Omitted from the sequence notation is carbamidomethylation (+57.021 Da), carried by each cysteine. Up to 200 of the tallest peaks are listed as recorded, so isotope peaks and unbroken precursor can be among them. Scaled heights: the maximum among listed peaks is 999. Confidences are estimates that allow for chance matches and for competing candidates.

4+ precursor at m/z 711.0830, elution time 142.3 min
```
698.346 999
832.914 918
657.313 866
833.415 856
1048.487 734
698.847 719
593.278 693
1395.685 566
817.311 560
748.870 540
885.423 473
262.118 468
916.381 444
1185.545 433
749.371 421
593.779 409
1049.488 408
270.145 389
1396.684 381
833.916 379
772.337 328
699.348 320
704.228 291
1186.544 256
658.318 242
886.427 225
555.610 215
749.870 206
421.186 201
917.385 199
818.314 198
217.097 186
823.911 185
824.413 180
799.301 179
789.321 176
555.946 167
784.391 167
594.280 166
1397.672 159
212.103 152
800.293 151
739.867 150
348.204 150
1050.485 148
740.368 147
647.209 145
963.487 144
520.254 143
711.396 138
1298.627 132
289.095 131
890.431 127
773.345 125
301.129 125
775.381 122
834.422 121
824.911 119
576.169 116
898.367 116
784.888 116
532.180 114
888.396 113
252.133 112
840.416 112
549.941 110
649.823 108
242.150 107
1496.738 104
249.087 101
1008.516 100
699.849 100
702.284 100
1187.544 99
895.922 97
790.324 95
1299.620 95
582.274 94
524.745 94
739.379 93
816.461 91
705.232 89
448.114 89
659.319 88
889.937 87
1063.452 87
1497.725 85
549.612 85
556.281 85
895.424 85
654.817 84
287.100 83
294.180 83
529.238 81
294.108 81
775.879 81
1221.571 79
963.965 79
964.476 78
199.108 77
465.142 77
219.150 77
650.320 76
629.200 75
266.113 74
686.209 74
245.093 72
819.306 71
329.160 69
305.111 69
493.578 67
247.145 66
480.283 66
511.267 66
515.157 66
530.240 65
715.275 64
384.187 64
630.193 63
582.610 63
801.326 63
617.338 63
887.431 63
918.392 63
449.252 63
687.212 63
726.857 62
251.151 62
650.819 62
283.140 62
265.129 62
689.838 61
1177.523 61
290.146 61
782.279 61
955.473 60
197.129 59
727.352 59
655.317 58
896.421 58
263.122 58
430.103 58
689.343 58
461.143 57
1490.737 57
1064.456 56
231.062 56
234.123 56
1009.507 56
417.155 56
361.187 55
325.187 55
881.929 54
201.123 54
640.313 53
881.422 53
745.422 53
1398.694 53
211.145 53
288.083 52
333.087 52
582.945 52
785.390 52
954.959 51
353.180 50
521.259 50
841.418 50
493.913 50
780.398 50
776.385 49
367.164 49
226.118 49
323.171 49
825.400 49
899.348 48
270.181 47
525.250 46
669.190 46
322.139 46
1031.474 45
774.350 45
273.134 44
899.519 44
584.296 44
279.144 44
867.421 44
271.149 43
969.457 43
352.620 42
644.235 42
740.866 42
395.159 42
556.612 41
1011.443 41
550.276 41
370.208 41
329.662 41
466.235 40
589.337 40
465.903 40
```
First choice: DN[Deamidated]GCQAGLVFNPATPLHYLDHVMDR
Match confidence: 98%
Other candidates: none in contention
Elemental formula: C123H185N35O39S2
Calculated monoisotopic mass: 2840.3010 Da
Mass error: +0.7 ppm
Bonds covered: 22 of 24
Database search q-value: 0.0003
Organism: Cupriavidus metallidurans
Precursor neutral mass: 2840.303 Da
Stretches of unproven order: D1-N2, D24-R25
Peak identities: 290.146 y2+, 421.186 y3+, 520.254 y4+, 657.313 y5+, 329.160 y5++, 772.337 y6+, 885.423 y7+, 1048.487 y8+, 524.745 y8++, 1185.545 y9+, 593.278 y9++, 1298.627 y10+, 649.823 y10++, 1395.685 y11+, 698.346 y11++, 465.903 y11+++, 1496.738 y12+, 748.870 y12++, 784.391 y13++, 832.914 y14++, 555.610 y14+++, 889.937 y15++, 231.062 b2+, 288.083 b3+, 448.114 b4+, 576.169 b5+, 647.209 b6+, 704.228 b7+, 817.311 b8+, 916.381 b9+, 1063.452 b10+, 867.421 y7-H2O+, 689.343 y11-H2O++, 689.838 y11-NH3++, 739.867 y12-H2O++, 775.381 y13-H2O++, 823.911 y14-H2O++, 881.422 y15-NH3++, 954.959 y16-NH3++, 430.103 b4-H2O+, 629.200 b6-H2O+, 799.301 b8-H2O+, 800.293 b8-NH3+, 898.367 b9-H2O+, 899.348 b9-NH3+, 789.321 a8+, 199.108 internal TP, 211.145 internal PL, 212.103 internal NP, 219.150 internal VF-CO, 234.123 internal FN-CO, 242.150 internal AGL, 247.145 internal VF, 251.151 internal LH, 252.133 internal PAT-H2O, 262.118 internal FN, 270.145 internal PAT, 270.181 internal GLV, 273.134 internal HY-CO, 283.140 internal NPA, 289.095 internal CQ, 301.129 internal HY, 333.087 internal N[Deamidated]GC, 348.204 internal PLH, 361.187 internal VFN, 370.208 internal QAGL, 384.187 internal NPAT, 417.155 internal GCQA, 449.252 internal TPLH, 461.143 internal N[Deamidated]GCQ, 480.283 internal PATPL, 511.267 internal PLHY, 529.238 internal HYLD, 617.338 internal PATPLH, 739.379 internal PLHYLD, 263.122 internal FN 13C, 271.149 internal PAT 13C, 329.662 y5++ 13C, 466.235 y11+++ 13C, 521.259 y4+ 13C, 525.250 y8++ 13C, 555.946 y14+++ 13C, 556.281 y14+++ 13C2, 556.612 y14+++ 13C3, 593.779 y9++ 13C, 594.280 y9++ 13C2, 650.320 y10++ 13C, 650.819 y10++ 13C2, 658.318 y5+ 13C, 659.319 y5+ 13C2, 698.847 y11++ 13C, 699.348 y11++ 13C2, 699.849 y11++ 13C3, 705.232 b7+ 13C, 740.368 y12-H2O++ 13C, 740.866 y12-H2O++ 13C2, 749.371 y12++ 13C, 749.870 y12++ 13C2, 773.345 y6+ 13C, 774.350 y6+ 13C2, 775.879 y13-H2O++ 13C, 776.385 y13-H2O++ 13C2, 784.888 y13++ 13C, 785.390 y13++ 13C2, 790.324 a8+ 13C, 818.314 b8+ 13C, 824.413 y14-H2O++ 13C, 824.911 y14-H2O++ 13C2, 833.415 y14++ 13C, 833.916 y14++ 13C2, 834.422 y14++ 13C3, 881.929 y15-NH3++ 13C, 886.427 y7+ 13C, 887.431 y7+ 13C2, 890.431 y15++ 13C, 917.385 b9+ 13C, 918.392 b9+ 13C2, 1049.488 y8+ 13C, 1050.485 y8+ 13C2, 1064.456 b10+ 13C, 1186.544 y9+ 13C, 1187.544 y9+ 13C2, 1299.620 y10+ 13C, 1396.684 y11+ 13C

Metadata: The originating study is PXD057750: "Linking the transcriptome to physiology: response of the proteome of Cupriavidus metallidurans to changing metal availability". The sample was taken from Cupriavidus metallidurans CH34. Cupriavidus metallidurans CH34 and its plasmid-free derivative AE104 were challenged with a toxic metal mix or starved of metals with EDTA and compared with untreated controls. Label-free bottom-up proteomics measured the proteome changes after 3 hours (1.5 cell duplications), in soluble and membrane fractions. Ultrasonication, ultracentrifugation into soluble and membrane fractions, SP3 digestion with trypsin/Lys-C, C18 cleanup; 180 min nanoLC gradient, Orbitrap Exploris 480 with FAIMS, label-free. Protease for the digest: trypsin. These are HCD spectra acquired on Orbitrap Exploris 480.